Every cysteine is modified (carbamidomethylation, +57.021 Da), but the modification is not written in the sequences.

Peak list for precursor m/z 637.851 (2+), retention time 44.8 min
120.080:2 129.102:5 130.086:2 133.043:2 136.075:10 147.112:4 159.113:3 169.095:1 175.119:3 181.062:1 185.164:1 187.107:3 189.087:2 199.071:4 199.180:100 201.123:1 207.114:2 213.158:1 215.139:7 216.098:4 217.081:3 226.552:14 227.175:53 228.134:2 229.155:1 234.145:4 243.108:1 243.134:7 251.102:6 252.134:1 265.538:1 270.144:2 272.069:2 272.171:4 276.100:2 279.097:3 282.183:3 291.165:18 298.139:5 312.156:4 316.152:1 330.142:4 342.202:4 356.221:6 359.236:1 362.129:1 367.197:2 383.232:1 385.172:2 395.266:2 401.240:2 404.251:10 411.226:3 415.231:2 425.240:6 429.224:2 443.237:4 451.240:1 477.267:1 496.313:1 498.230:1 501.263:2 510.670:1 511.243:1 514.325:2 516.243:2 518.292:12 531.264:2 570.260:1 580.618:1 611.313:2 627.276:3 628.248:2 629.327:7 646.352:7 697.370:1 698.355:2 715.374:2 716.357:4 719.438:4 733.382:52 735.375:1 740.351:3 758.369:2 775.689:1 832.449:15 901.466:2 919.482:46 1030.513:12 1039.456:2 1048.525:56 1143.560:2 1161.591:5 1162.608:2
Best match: LLESVSQNIGSK (confidence 0.99)
Modifications: none; Molecular formula: C54H95N15O20; Explained intensity: 76%; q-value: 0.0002; Protein match: DUF2520 domain-containing protein (CBS1_05575, A0AAE5XBN0)
Labelled peaks: 129.102: y_1-H2O | 130.086: y_1-NH3 | 147.112: y_1 | 159.113: internal SV-CO | 169.095: internal SV-H2O | 187.107: internal SV | 189.087: internal ES-CO | 199.071: internal ES-H2O | 199.180: a_2 | 215.139: internal LE-CO | 216.098: internal SQ | 217.081: internal ES | 227.175: b_2 | 228.134: internal NI | 234.145: y_2 | 243.108: internal QN | 243.134: internal LE | 291.165: y_3 | 298.139: internal ESV-H2O | 316.152: internal ESV | 330.142: internal SQN | 356.221: b_3 | 367.197: y_7++ | 404.251: y_4 | 425.240: b_4-H2O | 451.240: y_9-H2O++ | 501.263: y_5-NH3 | 518.292: y_5 | 646.352: y_6 | 715.374: y_7-H2O | 716.357: y_7-NH3 | 733.382: y_7 | 832.449: y_8 | 901.466: y_9-H2O | 919.482: y_9 | 1030.513: y_10-H2O | 1048.525: y_10

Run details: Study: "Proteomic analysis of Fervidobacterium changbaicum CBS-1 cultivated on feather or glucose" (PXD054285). Sample species: Fervidobacterium changbaicum. Sample details: strain: CBS-1; genome: CP026721. Enzyme: trypsin. The experiment used Orbitrap Exploris 480 as its mass spectrometer.